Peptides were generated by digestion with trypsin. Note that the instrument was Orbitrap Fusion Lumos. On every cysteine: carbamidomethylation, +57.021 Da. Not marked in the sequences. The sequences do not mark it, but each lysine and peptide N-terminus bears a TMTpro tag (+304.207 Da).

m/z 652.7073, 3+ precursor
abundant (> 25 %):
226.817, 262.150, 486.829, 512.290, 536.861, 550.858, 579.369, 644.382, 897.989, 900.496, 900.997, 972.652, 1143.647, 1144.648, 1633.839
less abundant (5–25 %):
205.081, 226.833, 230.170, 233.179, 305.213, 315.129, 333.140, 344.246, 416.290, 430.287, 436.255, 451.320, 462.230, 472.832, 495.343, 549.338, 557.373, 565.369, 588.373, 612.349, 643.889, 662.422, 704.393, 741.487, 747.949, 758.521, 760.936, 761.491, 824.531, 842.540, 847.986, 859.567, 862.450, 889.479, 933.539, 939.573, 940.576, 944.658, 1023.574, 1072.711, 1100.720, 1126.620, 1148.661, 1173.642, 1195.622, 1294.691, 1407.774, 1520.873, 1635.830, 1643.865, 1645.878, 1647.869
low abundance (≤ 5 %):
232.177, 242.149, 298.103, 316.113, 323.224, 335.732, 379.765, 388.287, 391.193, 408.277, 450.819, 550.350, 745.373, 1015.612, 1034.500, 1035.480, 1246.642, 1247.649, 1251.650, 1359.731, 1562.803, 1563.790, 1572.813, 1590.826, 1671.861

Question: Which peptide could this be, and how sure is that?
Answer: MIIVGDKEAESR [99%]

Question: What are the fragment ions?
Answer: {"y2": 262.150, "y3": 391.193, "y4": 462.230, "y6": 1023.574, "y6^2": 512.290, "y8": 1195.622, "y9": 1294.691, "y10": 1407.774, "y10^2": 704.393, "y11^2": 760.936, "b1": 436.255, "b2": 549.338, "b3": 662.422, "b4": 761.491, "b6": 933.539, "b8^2": 747.949, "b10^2": 847.986, "tag ion": 305.213}

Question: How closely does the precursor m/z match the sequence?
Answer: Expected m/z 652.7075; deviation -0.3 ppm.

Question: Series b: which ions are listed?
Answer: b1, b2, b3, b4, b6, b8 and b10.